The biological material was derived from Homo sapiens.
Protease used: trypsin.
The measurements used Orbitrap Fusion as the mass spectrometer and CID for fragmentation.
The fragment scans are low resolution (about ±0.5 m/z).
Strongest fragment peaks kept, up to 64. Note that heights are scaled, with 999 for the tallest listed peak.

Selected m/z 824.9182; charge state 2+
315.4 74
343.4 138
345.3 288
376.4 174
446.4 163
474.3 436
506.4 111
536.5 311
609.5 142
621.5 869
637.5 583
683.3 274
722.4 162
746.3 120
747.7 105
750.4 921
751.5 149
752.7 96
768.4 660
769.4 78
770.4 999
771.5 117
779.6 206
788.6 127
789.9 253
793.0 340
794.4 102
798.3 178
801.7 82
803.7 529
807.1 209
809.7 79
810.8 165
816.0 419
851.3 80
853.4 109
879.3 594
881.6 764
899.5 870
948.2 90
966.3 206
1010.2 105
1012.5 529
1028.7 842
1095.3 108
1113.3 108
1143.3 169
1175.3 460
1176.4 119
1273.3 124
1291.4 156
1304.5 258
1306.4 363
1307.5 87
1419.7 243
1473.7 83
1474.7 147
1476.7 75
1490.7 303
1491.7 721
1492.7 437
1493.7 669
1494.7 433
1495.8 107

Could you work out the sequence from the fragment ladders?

Neutral mass 1647.822 Da (precursor m/z 824.9182, 2+).

y series (read from the C-terminus; start 19.018, water plus a proton):
y1 376.4: +357.4 = K(+229.16)
y2 536.5: +160.1 = C(+57.02)
y3 683.3: +146.8 = F
y4 770.4: +87.1 = S
y5 899.5: +129.1 = E
y6 1012.5: +113.0 = L/I
y7 1175.3: +162.8 = Y
y8 1304.5: +129.2 = E
Between the last y ion and the whole peptide (MH+): 344.3 = D with the terminal +229.16

b series, reading in from the N-terminus, initial value a proton (1.007):
b1 345.3: +344.3 = D with the terminal +229.16
b2 474.3: +129.0 = E
b3 637.5: +163.2 = Y
b4 750.4: +112.9 = L/I
b5 879.3: +128.9 = E
b6 966.3: +87.0 = S
b7 1113.3: +147.0 = F
b8 1273.3: +160.0 = C(+57.02)
MH+ - H2O - last b ion: 357.5 = K(+229.16)

Answer: the peptide is (tmt)-DEYLESFC(cam)K(tmt), with calculated mass 1647.822 Da. These steps cannot tell L from I.

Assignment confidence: secure
Assignments: y4+ (770.4), b4+ (750.4), y5+ (899.5), b5+ (879.3), b3+ (637.5), y6+ (1012.5), y7+ (1175.3), b2+ (474.3), parent-H2O++ (816.0), y2+ (536.5), b1+ (345.3), y3+ (683.3), y8+ (1304.5), b6+ (966.3), y1+ (376.4), a2+ (446.4), b4+ iso1 (751.5), b8+ (1273.3), y7+ iso1 (1176.4), y4+ iso1 (771.5), b7+ (1113.3)